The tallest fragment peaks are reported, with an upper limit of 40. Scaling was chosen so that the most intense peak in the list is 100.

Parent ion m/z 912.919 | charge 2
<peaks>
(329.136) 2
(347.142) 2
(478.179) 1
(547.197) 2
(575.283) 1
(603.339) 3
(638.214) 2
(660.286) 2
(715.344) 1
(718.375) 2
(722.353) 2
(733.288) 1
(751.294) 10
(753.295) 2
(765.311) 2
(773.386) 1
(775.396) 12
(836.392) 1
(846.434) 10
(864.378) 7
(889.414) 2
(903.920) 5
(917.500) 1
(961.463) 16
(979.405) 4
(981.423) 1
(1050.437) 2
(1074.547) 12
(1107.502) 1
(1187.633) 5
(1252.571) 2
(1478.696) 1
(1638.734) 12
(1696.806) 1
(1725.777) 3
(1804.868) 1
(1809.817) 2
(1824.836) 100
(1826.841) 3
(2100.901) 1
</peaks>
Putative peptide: VSC[Carbamidomethyl]MC[Carbamidomethyl]ILDAGDSDILR (confidence 99%)
Calculated monoisotopic mass: 1823.8216 Da
Matched intensity: 87%
Cleavages seen: 11 of 15
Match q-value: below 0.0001
Protein: 60S ribosomal protein L30 (L914_18857, W2FTT6)
Protein positions: 91-106
Species: Phytophthora nicotianae
Order not shown by the fragments: S12-R16
Fragment assignments:
<peaks>
(329.136) 2 "unknown"
(347.142) 2 "b3+"
(478.179) 1 "b4+"
(547.197) 2 "unknown"
(575.283) 1 "unknown"
(603.339) 3 "y5+"
(638.214) 2 "b5+"
(660.286) 2 "unknown"
(715.344) 1 "unknown"
(718.375) 2 "y6+"
(722.353) 2 "unknown"
(733.288) 1 "b6-H2O+"
(751.294) 10 "b6+"
(753.295) 2 "unknown"
(765.311) 2 "unknown"
(773.386) 1 "unknown"
(775.396) 12 "y7+"
(836.392) 1 "unknown"
(846.434) 10 "y8+"
(864.378) 7 "b7+"
(889.414) 2 "unknown"
(903.920) 5 "parent-H2O++"
(917.500) 1 "unknown"
(961.463) 16 "y9+"
(979.405) 4 "b8+"
(981.423) 1 "unknown"
(1050.437) 2 "b9+"
(1074.547) 12 "y10+"
(1107.502) 1 "unknown"
(1187.633) 5 "y11+"
(1252.571) 2 "unknown"
(1478.696) 1 "y13+"
(1638.734) 12 "y14+"
(1696.806) 1 "unknown"
(1725.777) 3 "y15+"
(1804.868) 1 "unknown"
(1809.817) 2 "unknown"
(1824.836) 100 "parent+"
(1826.841) 3 "unknown"
(2100.901) 1 "unknown"
</peaks>

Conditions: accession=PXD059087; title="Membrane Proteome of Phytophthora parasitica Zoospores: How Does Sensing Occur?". The sample material stems from Phytophthora nicotianae. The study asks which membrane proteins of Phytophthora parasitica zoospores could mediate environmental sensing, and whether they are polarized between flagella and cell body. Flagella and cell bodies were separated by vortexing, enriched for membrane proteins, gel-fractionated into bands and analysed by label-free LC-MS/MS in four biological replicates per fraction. The sample: material: zoospore flagella membrane fraction; time: zoospore stage; medium: V8 liquid medium, then 2% water agar for 7 days, zoospores released in water; extract: membrane-enriched (Mem-PER), SDS-PAGE gel band in-gel tryptic digest. Proteins were digested with trypsin. Which instrument? timsTOF Pro.